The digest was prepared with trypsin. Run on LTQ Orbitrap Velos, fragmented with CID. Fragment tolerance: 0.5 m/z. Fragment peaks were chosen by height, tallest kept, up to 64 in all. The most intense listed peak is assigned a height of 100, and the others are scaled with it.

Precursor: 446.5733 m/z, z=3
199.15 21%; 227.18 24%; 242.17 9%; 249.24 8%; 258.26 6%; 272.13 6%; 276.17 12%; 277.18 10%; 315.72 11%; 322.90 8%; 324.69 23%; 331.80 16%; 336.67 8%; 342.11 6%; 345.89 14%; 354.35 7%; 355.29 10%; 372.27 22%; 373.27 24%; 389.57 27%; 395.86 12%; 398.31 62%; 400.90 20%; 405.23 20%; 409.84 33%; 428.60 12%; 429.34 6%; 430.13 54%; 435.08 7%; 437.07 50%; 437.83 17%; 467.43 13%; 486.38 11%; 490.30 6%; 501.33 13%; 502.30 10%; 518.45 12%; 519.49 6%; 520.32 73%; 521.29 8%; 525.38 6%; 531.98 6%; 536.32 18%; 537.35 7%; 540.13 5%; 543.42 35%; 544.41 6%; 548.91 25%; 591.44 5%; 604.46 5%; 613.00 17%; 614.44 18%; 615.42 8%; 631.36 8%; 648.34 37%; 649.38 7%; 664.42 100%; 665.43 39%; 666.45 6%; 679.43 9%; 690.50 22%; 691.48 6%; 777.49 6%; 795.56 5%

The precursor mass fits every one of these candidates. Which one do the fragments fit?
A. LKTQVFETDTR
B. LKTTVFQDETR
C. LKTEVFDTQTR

B (LKTTVFQDETR). b and y ion matches: 5 for A, 17 for B and 6 for C.

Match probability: 0.99
Explained peaks:
mz,ion
520.32,y4
398.31,y6++
648.34,y5
543.42,b5
409.84,b7++
548.91,y9++
324.69,y5++
690.50,b6
400.90,b7-H2O++
405.23,y3
613.00,y10++
345.89,b6++
467.43,b8++
276.17,y2
315.72,y5-H2O++
242.17,b2
521.29,y4 M+1
631.36,y5-NH3
649.38,y5 M+1
544.41,b5 M+1
525.38,b5-H2O
691.48,b6 M+1
531.98,b9++
258.26,y2-H2O
795.56,y6